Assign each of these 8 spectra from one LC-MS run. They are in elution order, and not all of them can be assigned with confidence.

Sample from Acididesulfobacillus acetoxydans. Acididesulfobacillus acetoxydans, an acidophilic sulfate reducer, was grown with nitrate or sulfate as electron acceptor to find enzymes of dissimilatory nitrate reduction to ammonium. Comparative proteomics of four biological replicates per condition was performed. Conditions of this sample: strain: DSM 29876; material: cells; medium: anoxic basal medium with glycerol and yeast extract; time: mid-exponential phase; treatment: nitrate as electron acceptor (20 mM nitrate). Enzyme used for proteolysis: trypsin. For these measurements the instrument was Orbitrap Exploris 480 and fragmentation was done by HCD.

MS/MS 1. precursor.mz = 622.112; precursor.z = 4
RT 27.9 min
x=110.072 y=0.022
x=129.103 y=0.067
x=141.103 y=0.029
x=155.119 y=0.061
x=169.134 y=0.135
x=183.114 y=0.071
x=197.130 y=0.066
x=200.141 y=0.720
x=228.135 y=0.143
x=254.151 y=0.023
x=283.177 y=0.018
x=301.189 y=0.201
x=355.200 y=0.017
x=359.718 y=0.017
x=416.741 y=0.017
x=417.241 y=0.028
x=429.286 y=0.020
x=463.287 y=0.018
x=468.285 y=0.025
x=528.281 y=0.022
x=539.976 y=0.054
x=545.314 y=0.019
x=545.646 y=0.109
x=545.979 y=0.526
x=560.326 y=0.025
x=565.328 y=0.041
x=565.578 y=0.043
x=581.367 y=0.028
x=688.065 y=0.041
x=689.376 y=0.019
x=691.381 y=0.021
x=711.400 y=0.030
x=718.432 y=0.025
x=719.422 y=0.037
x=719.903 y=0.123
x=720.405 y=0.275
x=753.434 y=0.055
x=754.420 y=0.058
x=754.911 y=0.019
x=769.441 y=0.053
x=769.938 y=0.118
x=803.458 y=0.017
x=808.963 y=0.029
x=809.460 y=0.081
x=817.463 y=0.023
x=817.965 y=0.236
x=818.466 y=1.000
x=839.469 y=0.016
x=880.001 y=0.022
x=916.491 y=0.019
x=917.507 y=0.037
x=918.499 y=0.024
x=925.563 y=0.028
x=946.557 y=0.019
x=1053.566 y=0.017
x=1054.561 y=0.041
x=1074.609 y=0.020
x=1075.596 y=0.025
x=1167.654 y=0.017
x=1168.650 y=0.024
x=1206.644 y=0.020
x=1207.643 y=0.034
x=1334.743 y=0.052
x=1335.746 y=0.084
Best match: NIPVGTLLHNIEMKPGKGAQLVR [0.60] or none of these [0.40]
Explained peaks:
x=110.072 y=0.022 = immonium H
x=129.103 y=0.067 = unassigned
x=141.103 y=0.029 = unassigned
x=155.119 y=0.061 = unassigned
x=169.134 y=0.135 = unassigned
x=183.114 y=0.071 = unassigned
x=197.130 y=0.066 = unassigned
x=200.141 y=0.720 = a2
x=228.135 y=0.143 = b2
x=254.151 y=0.023 = unassigned
x=283.177 y=0.018 = unassigned
x=301.189 y=0.201 = unassigned
x=355.200 y=0.017 = unassigned
x=359.718 y=0.017 = unassigned
x=416.741 y=0.017 = unassigned
x=417.241 y=0.028 = unassigned
x=429.286 y=0.020 = unassigned
x=463.287 y=0.018 = y9^2
x=468.285 y=0.025 = unassigned
x=528.281 y=0.022 = unassigned
x=539.976 y=0.054 = unassigned
x=545.314 y=0.019 = unassigned
x=545.646 y=0.109 = unassigned
x=545.979 y=0.526 = unassigned
x=560.326 y=0.025 = unassigned
x=565.328 y=0.041 = y21^4
x=565.578 y=0.043 = y21^4 M+1
x=581.367 y=0.028 = unassigned
x=688.065 y=0.041 = y19^3
x=689.376 y=0.019 = unassigned
x=691.381 y=0.021 = unassigned
x=711.400 y=0.030 = unassigned
x=718.432 y=0.025 = unassigned
x=719.422 y=0.037 = unassigned
x=719.903 y=0.123 = unassigned
x=720.405 y=0.275 = unassigned
x=753.434 y=0.055 = y21^3
x=754.420 y=0.058 = unassigned
x=754.911 y=0.019 = unassigned
x=769.441 y=0.053 = unassigned
x=769.938 y=0.118 = unassigned
x=803.458 y=0.017 = unassigned
x=808.963 y=0.029 = unassigned
x=809.460 y=0.081 = unassigned
x=817.463 y=0.023 = unassigned
x=817.965 y=0.236 = unassigned
x=818.466 y=1.000 = unassigned
x=839.469 y=0.016 = y15^2
x=880.001 y=0.022 = unassigned
x=916.491 y=0.019 = unassigned
x=917.507 y=0.037 = unassigned
x=918.499 y=0.024 = unassigned
x=925.563 y=0.028 = y9
x=946.557 y=0.019 = unassigned
x=1053.566 y=0.017 = unassigned
x=1054.561 y=0.041 = unassigned
x=1074.609 y=0.020 = unassigned
x=1075.596 y=0.025 = unassigned
x=1167.654 y=0.017 = unassigned
x=1168.650 y=0.024 = unassigned
x=1206.644 y=0.020 = unassigned
x=1207.643 y=0.034 = unassigned
x=1334.743 y=0.052 = unassigned
x=1335.746 y=0.084 = unassigned

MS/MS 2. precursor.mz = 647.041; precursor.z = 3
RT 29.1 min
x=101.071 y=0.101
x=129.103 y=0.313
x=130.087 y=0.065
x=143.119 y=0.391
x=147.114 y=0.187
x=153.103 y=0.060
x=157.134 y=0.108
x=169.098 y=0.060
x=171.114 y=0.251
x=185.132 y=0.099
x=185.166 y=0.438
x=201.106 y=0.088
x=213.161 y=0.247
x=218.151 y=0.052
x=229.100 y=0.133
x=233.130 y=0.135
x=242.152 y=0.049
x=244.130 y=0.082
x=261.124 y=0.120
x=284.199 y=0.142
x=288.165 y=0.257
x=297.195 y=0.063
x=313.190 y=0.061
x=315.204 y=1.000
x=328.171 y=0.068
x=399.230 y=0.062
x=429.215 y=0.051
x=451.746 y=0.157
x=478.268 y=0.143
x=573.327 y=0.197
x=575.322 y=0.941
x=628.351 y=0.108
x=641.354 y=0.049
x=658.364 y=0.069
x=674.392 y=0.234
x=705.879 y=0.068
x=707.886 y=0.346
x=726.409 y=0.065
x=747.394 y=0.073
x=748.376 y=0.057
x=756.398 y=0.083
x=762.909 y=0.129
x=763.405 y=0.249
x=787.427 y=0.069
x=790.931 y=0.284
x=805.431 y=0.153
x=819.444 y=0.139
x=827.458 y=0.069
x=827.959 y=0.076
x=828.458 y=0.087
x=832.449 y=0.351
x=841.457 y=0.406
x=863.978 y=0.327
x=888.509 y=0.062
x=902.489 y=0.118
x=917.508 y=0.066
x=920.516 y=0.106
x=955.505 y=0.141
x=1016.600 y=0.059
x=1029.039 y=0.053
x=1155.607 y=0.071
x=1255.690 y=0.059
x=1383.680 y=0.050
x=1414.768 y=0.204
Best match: VLAIQPWDKTTLPSIEK [0.99]
Explained peaks:
x=101.071 y=0.101 = immonium Q
x=129.103 y=0.313 = y1-H2O
x=130.087 y=0.065 = y1-NH3
x=143.119 y=0.391 = unassigned
x=147.114 y=0.187 = y1
x=153.103 y=0.060 = unassigned
x=157.134 y=0.108 = unassigned
x=169.098 y=0.060 = unassigned
x=171.114 y=0.251 = unassigned
x=185.132 y=0.099 = unassigned
x=185.166 y=0.438 = a2
x=201.106 y=0.088 = unassigned
x=213.161 y=0.247 = b2
x=218.151 y=0.052 = unassigned
x=229.100 y=0.133 = unassigned
x=233.130 y=0.135 = unassigned
x=242.152 y=0.049 = unassigned
x=244.130 y=0.082 = unassigned
x=261.124 y=0.120 = unassigned
x=284.199 y=0.142 = b3
x=288.165 y=0.257 = unassigned
x=297.195 y=0.063 = unassigned
x=313.190 y=0.061 = internal AIQ
x=315.204 y=1.000 = unassigned
x=328.171 y=0.068 = unassigned
x=399.230 y=0.062 = unassigned
x=429.215 y=0.051 = unassigned
x=451.746 y=0.157 = unassigned
x=478.268 y=0.143 = unassigned
x=573.327 y=0.197 = y5
x=575.322 y=0.941 = unassigned
x=628.351 y=0.108 = unassigned
x=641.354 y=0.049 = unassigned
x=658.364 y=0.069 = unassigned
x=674.392 y=0.234 = unassigned
x=705.879 y=0.068 = unassigned
x=707.886 y=0.346 = y12^2
x=726.409 y=0.065 = unassigned
x=747.394 y=0.073 = unassigned
x=748.376 y=0.057 = unassigned
x=756.398 y=0.083 = unassigned
x=762.909 y=0.129 = y13-H2O^2
x=763.405 y=0.249 = y13-NH3^2
x=787.427 y=0.069 = unassigned
x=790.931 y=0.284 = unassigned
x=805.431 y=0.153 = unassigned
x=819.444 y=0.139 = unassigned
x=827.458 y=0.069 = unassigned
x=827.959 y=0.076 = unassigned
x=828.458 y=0.087 = y14^2
x=832.449 y=0.351 = unassigned
x=841.457 y=0.406 = unassigned
x=863.978 y=0.327 = y15^2
x=888.509 y=0.062 = y8
x=902.489 y=0.118 = unassigned
x=917.508 y=0.066 = unassigned
x=920.516 y=0.106 = y16^2
x=955.505 y=0.141 = unassigned
x=1016.600 y=0.059 = y9
x=1029.039 y=0.053 = unassigned
x=1155.607 y=0.071 = unassigned
x=1255.690 y=0.059 = unassigned
x=1383.680 y=0.050 = unassigned
x=1414.768 y=0.204 = y12
Probable second peptide in the scan: AVLDKMEAQLRPVETPMVPYPAK, 4+, precursor 646.60. Ions: 171.114 (b2), 218.151 (y2), 315.204 (y3), 478.268 (y4), 575.322 (y5), 658.364 (b6), 674.392 (y6), 805.431 (y7), 902.489 (y8), 1255.690 (b11)

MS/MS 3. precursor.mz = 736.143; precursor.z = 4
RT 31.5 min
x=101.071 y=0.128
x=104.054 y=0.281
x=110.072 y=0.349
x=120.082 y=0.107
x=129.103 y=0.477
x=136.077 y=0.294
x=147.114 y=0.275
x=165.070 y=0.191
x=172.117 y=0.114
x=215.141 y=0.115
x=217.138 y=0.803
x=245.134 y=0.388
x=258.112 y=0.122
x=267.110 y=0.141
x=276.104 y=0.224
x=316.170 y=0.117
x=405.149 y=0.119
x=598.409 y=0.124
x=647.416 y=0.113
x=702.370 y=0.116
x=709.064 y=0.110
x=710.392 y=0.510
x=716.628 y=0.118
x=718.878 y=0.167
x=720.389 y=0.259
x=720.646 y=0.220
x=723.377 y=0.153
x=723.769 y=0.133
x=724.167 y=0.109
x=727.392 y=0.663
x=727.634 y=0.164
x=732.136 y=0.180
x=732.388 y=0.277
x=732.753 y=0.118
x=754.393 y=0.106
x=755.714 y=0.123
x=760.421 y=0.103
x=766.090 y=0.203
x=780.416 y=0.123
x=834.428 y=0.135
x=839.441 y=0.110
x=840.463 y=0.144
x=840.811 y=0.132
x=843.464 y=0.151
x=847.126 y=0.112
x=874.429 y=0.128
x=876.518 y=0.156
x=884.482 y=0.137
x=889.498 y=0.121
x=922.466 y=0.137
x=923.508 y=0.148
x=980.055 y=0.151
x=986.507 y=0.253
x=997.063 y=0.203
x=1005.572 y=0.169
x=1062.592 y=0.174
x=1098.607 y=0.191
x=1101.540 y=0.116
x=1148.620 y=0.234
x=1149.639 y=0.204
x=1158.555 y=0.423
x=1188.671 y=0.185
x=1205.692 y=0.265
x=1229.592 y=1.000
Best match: M(ox)QEQITAMELQNLREAIAAHTLSAKK [0.90]
Explained peaks:
x=101.071 y=0.128 = immonium Q
x=104.054 y=0.281 = immonium M
x=110.072 y=0.349 = immonium H
x=120.082 y=0.107 = unassigned
x=129.103 y=0.477 = y1-H2O
x=136.077 y=0.294 = unassigned
x=147.114 y=0.275 = y1
x=165.070 y=0.191 = unassigned
x=172.117 y=0.114 = unassigned
x=215.141 y=0.115 = unassigned
x=217.138 y=0.803 = y4^2
x=245.134 y=0.388 = unassigned
x=258.112 y=0.122 = unassigned
x=267.110 y=0.141 = unassigned
x=276.104 y=0.224 = b2
x=316.170 y=0.117 = unassigned
x=405.149 y=0.119 = b3
x=598.409 y=0.124 = unassigned
x=647.416 y=0.113 = y6
x=702.370 y=0.116 = unassigned
x=709.064 y=0.110 = unassigned
x=710.392 y=0.510 = unassigned
x=716.628 y=0.118 = unassigned
x=718.878 y=0.167 = unassigned
x=720.389 y=0.259 = unassigned
x=720.646 y=0.220 = unassigned
x=723.377 y=0.153 = unassigned
x=723.769 y=0.133 = unassigned
x=724.167 y=0.109 = unassigned
x=727.392 y=0.663 = unassigned
x=727.634 y=0.164 = unassigned
x=732.136 y=0.180 = unassigned
x=732.388 y=0.277 = unassigned
x=732.753 y=0.118 = unassigned
x=754.393 y=0.106 = unassigned
x=755.714 y=0.123 = unassigned
x=760.421 y=0.103 = unassigned
x=766.090 y=0.203 = y21^3
x=780.416 y=0.123 = unassigned
x=834.428 y=0.135 = unassigned
x=839.441 y=0.110 = unassigned
x=840.463 y=0.144 = unassigned
x=840.811 y=0.132 = unassigned
x=843.464 y=0.151 = unassigned
x=847.126 y=0.112 = unassigned
x=874.429 y=0.128 = unassigned
x=876.518 y=0.156 = unassigned
x=884.482 y=0.137 = unassigned
x=889.498 y=0.121 = y24^3
x=922.466 y=0.137 = unassigned
x=923.508 y=0.148 = unassigned
x=980.055 y=0.151 = unassigned
x=986.507 y=0.253 = unassigned
x=997.063 y=0.203 = y18^2
x=1005.572 y=0.169 = unassigned
x=1062.592 y=0.174 = y19^2
x=1098.607 y=0.191 = unassigned
x=1101.540 y=0.116 = unassigned
x=1148.620 y=0.234 = y21^2
x=1149.639 y=0.204 = unassigned
x=1158.555 y=0.423 = unassigned
x=1188.671 y=0.185 = unassigned
x=1205.692 y=0.265 = unassigned
x=1229.592 y=1.000 = unassigned

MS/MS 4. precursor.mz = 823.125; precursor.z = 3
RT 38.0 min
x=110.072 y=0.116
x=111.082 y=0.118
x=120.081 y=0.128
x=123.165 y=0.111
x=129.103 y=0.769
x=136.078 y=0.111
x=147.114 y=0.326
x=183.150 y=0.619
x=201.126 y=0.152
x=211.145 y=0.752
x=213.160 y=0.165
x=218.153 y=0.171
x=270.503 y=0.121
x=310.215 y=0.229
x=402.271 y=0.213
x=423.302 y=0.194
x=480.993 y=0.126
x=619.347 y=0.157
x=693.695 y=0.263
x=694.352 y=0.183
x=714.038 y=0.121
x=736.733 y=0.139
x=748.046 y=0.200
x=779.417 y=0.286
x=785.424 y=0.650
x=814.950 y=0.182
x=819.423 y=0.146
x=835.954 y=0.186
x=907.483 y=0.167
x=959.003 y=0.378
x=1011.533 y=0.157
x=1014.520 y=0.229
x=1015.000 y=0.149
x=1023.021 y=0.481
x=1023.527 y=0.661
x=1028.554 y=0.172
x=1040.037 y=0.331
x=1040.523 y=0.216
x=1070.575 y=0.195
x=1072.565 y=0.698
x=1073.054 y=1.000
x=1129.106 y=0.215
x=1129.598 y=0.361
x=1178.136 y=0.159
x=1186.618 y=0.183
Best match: IPIVQDMILAQNLSEREDALAK [0.90]
Explained peaks:
x=110.072 y=0.116 = unassigned
x=111.082 y=0.118 = unassigned
x=120.081 y=0.128 = unassigned
x=123.165 y=0.111 = unassigned
x=129.103 y=0.769 = y1-H2O
x=136.078 y=0.111 = unassigned
x=147.114 y=0.326 = y1
x=183.150 y=0.619 = a2
x=201.126 y=0.152 = y2-NH3
x=211.145 y=0.752 = b2
x=213.160 y=0.165 = internal IV
x=218.153 y=0.171 = y2
x=270.503 y=0.121 = unassigned
x=310.215 y=0.229 = internal PIV
x=402.271 y=0.213 = y4
x=423.302 y=0.194 = b4
x=480.993 y=0.126 = unassigned
x=619.347 y=0.157 = unassigned
x=693.695 y=0.263 = unassigned
x=694.352 y=0.183 = unassigned
x=714.038 y=0.121 = unassigned
x=736.733 y=0.139 = unassigned
x=748.046 y=0.200 = unassigned
x=779.417 y=0.286 = y14^2
x=785.424 y=0.650 = y7-NH3
x=814.950 y=0.182 = unassigned
x=819.423 y=0.146 = unassigned
x=835.954 y=0.186 = y15^2
x=907.483 y=0.167 = unassigned
x=959.003 y=0.378 = y17^2
x=1011.533 y=0.157 = unassigned
x=1014.520 y=0.229 = y18-NH3^2
x=1015.000 y=0.149 = unassigned
x=1023.021 y=0.481 = y18^2
x=1023.527 y=0.661 = y18^2 M+1
x=1028.554 y=0.172 = unassigned
x=1040.037 y=0.331 = unassigned
x=1040.523 y=0.216 = unassigned
x=1070.575 y=0.195 = unassigned
x=1072.565 y=0.698 = y19^2
x=1073.054 y=1.000 = unassigned
x=1129.106 y=0.215 = y20^2
x=1129.598 y=0.361 = y20^2 M+1
x=1178.136 y=0.159 = unassigned
x=1186.618 y=0.183 = unassigned

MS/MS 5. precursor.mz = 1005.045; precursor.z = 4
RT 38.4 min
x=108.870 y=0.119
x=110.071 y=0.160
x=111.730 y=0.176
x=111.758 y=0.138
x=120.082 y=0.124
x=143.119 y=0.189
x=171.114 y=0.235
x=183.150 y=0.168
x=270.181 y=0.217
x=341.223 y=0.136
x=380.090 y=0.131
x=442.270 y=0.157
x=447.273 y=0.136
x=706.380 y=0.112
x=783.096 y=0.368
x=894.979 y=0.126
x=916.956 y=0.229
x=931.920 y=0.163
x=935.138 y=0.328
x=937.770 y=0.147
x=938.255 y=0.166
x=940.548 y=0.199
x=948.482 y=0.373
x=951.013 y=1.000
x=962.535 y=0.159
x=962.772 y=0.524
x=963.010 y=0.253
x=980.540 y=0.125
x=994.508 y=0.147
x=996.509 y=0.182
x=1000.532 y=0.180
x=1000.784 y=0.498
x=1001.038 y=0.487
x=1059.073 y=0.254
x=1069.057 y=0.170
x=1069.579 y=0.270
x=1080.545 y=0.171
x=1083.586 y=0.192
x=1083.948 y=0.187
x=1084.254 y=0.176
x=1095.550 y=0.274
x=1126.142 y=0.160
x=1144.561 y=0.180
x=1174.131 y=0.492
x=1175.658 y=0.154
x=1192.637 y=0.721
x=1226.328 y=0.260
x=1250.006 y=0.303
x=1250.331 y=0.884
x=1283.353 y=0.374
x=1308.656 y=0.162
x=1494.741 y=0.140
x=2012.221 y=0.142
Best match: GLVATPDDVRETVFGLPLHVPPLRGGKDFLGEQPYAR [0.90]
Explained peaks:
x=108.870 y=0.119 = unassigned
x=110.071 y=0.160 = immonium H
x=111.730 y=0.176 = unassigned
x=111.758 y=0.138 = unassigned
x=120.082 y=0.124 = immonium F
x=143.119 y=0.189 = a2
x=171.114 y=0.235 = b2
x=183.150 y=0.168 = unassigned
x=270.181 y=0.217 = b3
x=341.223 y=0.136 = b4
x=380.090 y=0.131 = unassigned
x=442.270 y=0.157 = b5
x=447.273 y=0.136 = internal PLHV
x=706.380 y=0.112 = b20^3
x=783.096 y=0.368 = y21^3
x=894.979 y=0.126 = unassigned
x=916.956 y=0.229 = unassigned
x=931.920 y=0.163 = unassigned
x=935.138 y=0.328 = unassigned
x=937.770 y=0.147 = unassigned
x=938.255 y=0.166 = unassigned
x=940.548 y=0.199 = unassigned
x=948.482 y=0.373 = unassigned
x=951.013 y=1.000 = y17^2
x=962.535 y=0.159 = unassigned
x=962.772 y=0.524 = unassigned
x=963.010 y=0.253 = unassigned
x=980.540 y=0.125 = unassigned
x=994.508 y=0.147 = unassigned
x=996.509 y=0.182 = unassigned
x=1000.532 y=0.180 = y18^2
x=1000.784 y=0.498 = parent-NH3^4
x=1001.038 y=0.487 = b19-NH3^2
x=1059.073 y=0.254 = b20^2
x=1069.057 y=0.170 = y19^2
x=1069.579 y=0.270 = unassigned
x=1080.545 y=0.171 = y9
x=1083.586 y=0.192 = y29^3
x=1083.948 y=0.187 = unassigned
x=1084.254 y=0.176 = unassigned
x=1095.550 y=0.274 = unassigned
x=1126.142 y=0.160 = unassigned
x=1144.561 y=0.180 = unassigned
x=1174.131 y=0.492 = y21^2
x=1175.658 y=0.154 = unassigned
x=1192.637 y=0.721 = y32^3
x=1226.328 y=0.260 = y33^3
x=1250.006 y=0.303 = y34^3
x=1250.331 y=0.884 = y34^3 M+1
x=1283.353 y=0.374 = unassigned
x=1308.656 y=0.162 = unassigned
x=1494.741 y=0.140 = unassigned
x=2012.221 y=0.142 = unassigned
Probable second peptide in the scan: VNEKTAALLIEPIQGEGGVFPASEEFLR, 3+, precursor 1005.55. Ions: 940.548 (b9), 948.482 (y8), 1095.550 (y9), 1308.656 (y12)

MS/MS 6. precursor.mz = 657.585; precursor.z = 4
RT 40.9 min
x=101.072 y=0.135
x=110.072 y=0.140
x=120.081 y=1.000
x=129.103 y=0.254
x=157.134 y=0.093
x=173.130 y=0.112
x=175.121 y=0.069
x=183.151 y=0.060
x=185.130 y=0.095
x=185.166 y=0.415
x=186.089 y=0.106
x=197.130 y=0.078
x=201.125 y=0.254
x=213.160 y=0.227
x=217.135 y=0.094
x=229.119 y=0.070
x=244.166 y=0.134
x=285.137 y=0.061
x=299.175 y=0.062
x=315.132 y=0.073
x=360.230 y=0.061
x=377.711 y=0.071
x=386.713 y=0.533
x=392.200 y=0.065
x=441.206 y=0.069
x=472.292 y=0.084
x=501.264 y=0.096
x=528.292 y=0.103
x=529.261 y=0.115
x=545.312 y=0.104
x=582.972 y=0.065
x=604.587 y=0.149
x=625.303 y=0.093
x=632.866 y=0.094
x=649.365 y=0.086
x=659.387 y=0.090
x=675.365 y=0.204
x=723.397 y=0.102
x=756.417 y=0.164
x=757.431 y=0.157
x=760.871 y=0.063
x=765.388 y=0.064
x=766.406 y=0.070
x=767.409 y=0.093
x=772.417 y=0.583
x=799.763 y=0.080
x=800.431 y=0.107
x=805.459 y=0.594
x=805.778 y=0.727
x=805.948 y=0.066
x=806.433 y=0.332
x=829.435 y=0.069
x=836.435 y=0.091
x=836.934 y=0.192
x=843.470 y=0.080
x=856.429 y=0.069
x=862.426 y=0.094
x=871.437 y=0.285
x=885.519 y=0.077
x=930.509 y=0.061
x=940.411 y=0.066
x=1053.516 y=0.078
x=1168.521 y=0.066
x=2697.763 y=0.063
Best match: LGQELDLFSLHDEGPGFPFFHPK [0.90]
Explained peaks:
x=101.072 y=0.135 = immonium Q
x=110.072 y=0.140 = immonium H
x=120.081 y=1.000 = immonium F
x=129.103 y=0.254 = y1-H2O
x=157.134 y=0.093 = unassigned
x=173.130 y=0.112 = unassigned
x=175.121 y=0.069 = unassigned
x=183.151 y=0.060 = unassigned
x=185.130 y=0.095 = unassigned
x=185.166 y=0.415 = unassigned
x=186.089 y=0.106 = unassigned
x=197.130 y=0.078 = unassigned
x=201.125 y=0.254 = unassigned
x=213.160 y=0.227 = unassigned
x=217.135 y=0.094 = unassigned
x=229.119 y=0.070 = unassigned
x=244.166 y=0.134 = y2
x=285.137 y=0.061 = unassigned
x=299.175 y=0.062 = b3
x=315.132 y=0.073 = internal GQE
x=360.230 y=0.061 = unassigned
x=377.711 y=0.071 = unassigned
x=386.713 y=0.533 = y6^2
x=392.200 y=0.065 = internal FPF
x=441.206 y=0.069 = unassigned
x=472.292 y=0.084 = unassigned
x=501.264 y=0.096 = unassigned
x=528.292 y=0.103 = y4
x=529.261 y=0.115 = internal PFFH
x=545.312 y=0.104 = unassigned
x=582.972 y=0.065 = unassigned
x=604.587 y=0.149 = unassigned
x=625.303 y=0.093 = unassigned
x=632.866 y=0.094 = unassigned
x=649.365 y=0.086 = unassigned
x=659.387 y=0.090 = unassigned
x=675.365 y=0.204 = y5
x=723.397 y=0.102 = unassigned
x=756.417 y=0.164 = unassigned
x=757.431 y=0.157 = unassigned
x=760.871 y=0.063 = unassigned
x=765.388 y=0.064 = unassigned
x=766.406 y=0.070 = unassigned
x=767.409 y=0.093 = unassigned
x=772.417 y=0.583 = y6
x=799.763 y=0.080 = unassigned
x=800.431 y=0.107 = unassigned
x=805.459 y=0.594 = unassigned
x=805.778 y=0.727 = unassigned
x=805.948 y=0.066 = unassigned
x=806.433 y=0.332 = unassigned
x=829.435 y=0.069 = unassigned
x=836.435 y=0.091 = unassigned
x=836.934 y=0.192 = unassigned
x=843.470 y=0.080 = unassigned
x=856.429 y=0.069 = y15^2
x=862.426 y=0.094 = unassigned
x=871.437 y=0.285 = unassigned
x=885.519 y=0.077 = unassigned
x=930.509 y=0.061 = unassigned
x=940.411 y=0.066 = unassigned
x=1053.516 y=0.078 = unassigned
x=1168.521 y=0.066 = unassigned
x=2697.763 y=0.063 = unassigned

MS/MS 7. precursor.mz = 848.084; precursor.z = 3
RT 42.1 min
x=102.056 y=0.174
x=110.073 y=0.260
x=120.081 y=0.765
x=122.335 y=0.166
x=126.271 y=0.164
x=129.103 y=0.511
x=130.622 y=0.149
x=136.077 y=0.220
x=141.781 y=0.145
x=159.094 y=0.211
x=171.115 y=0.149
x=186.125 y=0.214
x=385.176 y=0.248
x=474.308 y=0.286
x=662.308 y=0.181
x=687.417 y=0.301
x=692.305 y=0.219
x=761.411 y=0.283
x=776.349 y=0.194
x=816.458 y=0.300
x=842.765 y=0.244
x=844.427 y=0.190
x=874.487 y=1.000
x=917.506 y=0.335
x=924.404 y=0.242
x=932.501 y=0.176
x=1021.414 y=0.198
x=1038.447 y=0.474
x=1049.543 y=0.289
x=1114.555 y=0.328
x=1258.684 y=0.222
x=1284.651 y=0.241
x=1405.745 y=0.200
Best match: KLDFAWIPTADFVNTMNDANMK [0.60] or none of these [0.40]
Explained peaks:
x=102.056 y=0.174 = unassigned
x=110.073 y=0.260 = unassigned
x=120.081 y=0.765 = immonium F
x=122.335 y=0.166 = unassigned
x=126.271 y=0.164 = unassigned
x=129.103 y=0.511 = y1-H2O
x=130.622 y=0.149 = unassigned
x=136.077 y=0.220 = unassigned
x=141.781 y=0.145 = unassigned
x=159.094 y=0.211 = immonium W
x=171.115 y=0.149 = unassigned
x=186.125 y=0.214 = unassigned
x=385.176 y=0.248 = internal PTAD
x=474.308 y=0.286 = unassigned
x=662.308 y=0.181 = unassigned
x=687.417 y=0.301 = unassigned
x=692.305 y=0.219 = y6
x=761.411 y=0.283 = b6
x=776.349 y=0.194 = unassigned
x=816.458 y=0.300 = unassigned
x=842.765 y=0.244 = unassigned
x=844.427 y=0.190 = unassigned
x=874.487 y=1.000 = b7
x=917.506 y=0.335 = unassigned
x=924.404 y=0.242 = y8
x=932.501 y=0.176 = unassigned
x=1021.414 y=0.198 = y9-NH3
x=1038.447 y=0.474 = y9
x=1049.543 y=0.289 = unassigned
x=1114.555 y=0.328 = unassigned
x=1258.684 y=0.222 = b11
x=1284.651 y=0.241 = unassigned
x=1405.745 y=0.200 = b12

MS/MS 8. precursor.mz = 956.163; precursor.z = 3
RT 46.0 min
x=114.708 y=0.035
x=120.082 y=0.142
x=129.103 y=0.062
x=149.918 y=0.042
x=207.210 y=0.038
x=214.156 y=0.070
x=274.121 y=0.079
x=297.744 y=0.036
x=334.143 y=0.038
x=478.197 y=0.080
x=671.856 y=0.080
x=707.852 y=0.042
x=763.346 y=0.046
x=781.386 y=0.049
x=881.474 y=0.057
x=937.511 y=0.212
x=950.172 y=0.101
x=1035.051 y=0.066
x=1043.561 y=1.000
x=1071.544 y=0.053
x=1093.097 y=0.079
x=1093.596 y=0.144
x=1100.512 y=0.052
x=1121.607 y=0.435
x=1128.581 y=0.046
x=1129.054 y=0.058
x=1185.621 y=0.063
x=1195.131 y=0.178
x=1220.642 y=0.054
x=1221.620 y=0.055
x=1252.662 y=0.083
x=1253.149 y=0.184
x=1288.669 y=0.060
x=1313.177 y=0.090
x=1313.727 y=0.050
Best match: GSFADFGVPDLSLAFPNDGRLVESLSR [0.90]
Explained peaks:
x=114.708 y=0.035 = unassigned
x=120.082 y=0.142 = immonium F
x=129.103 y=0.062 = unassigned
x=149.918 y=0.042 = unassigned
x=207.210 y=0.038 = unassigned
x=214.156 y=0.070 = unassigned
x=274.121 y=0.079 = b3-H2O
x=297.744 y=0.036 = unassigned
x=334.143 y=0.038 = internal FAD
x=478.197 y=0.080 = b5
x=671.856 y=0.080 = y12^2
x=707.852 y=0.042 = unassigned
x=763.346 y=0.046 = b8-H2O
x=781.386 y=0.049 = unassigned
x=881.474 y=0.057 = unassigned
x=937.511 y=0.212 = y17^2
x=950.172 y=0.101 = parent-H2O^3
x=1035.051 y=0.066 = y19-NH3^2
x=1043.561 y=1.000 = y19^2
x=1071.544 y=0.053 = unassigned
x=1093.097 y=0.079 = y20^2
x=1093.596 y=0.144 = y20^2 M+1
x=1100.512 y=0.052 = unassigned
x=1121.607 y=0.435 = y21^2
x=1128.581 y=0.046 = unassigned
x=1129.054 y=0.058 = unassigned
x=1185.621 y=0.063 = unassigned
x=1195.131 y=0.178 = y22^2
x=1220.642 y=0.054 = unassigned
x=1221.620 y=0.055 = unassigned
x=1252.662 y=0.083 = y23^2
x=1253.149 y=0.184 = unassigned
x=1288.669 y=0.060 = unassigned
x=1313.177 y=0.090 = unassigned
x=1313.727 y=0.050 = unassigned